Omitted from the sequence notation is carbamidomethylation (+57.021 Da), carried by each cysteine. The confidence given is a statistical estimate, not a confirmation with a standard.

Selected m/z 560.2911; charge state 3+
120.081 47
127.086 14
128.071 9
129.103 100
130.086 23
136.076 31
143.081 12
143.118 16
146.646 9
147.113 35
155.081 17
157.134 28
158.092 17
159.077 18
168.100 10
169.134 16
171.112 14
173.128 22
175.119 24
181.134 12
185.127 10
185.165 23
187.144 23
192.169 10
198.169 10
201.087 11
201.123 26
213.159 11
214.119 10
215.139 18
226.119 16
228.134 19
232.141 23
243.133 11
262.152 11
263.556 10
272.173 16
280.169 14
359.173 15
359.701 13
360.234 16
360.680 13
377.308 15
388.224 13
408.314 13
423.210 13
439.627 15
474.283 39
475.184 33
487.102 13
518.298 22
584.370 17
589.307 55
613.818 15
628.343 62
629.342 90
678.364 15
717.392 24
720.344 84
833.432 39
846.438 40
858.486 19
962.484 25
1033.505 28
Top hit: KLEFQAEIMDNKGR (99%)
Modifications: none | Formula: C72H119N21O23S | Error: +0.4 ppm | Bonds covered: 10 of 13 | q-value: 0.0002 | Species: Anaerostipes caccae | Measured neutral mass: 1677.851 Da | Stretches of unproven order: K1-F4
Annotated peaks: 720.344 y6, 628.343 b5-H2O, 589.307 y5, 120.081 F immonium, 846.438 b7, 833.432 y7, 474.283 y4, 1033.505 y9, 962.484 y8, 175.119 y1, 717.392 b6, 232.141 y2, 518.298 b4, 158.092 y1-NH3, 360.234 y3, 360.680 y6²⁺

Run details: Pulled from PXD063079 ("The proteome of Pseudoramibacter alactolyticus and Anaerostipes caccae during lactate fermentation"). The study covers Anaerostipes caccae and Pseudoramibacter alactolyticus. Sample conditions: material: cells; time: mid-exponential phase. For digestion, trypsin was used. Instrument: Q Exactive; fragmentation: HCD.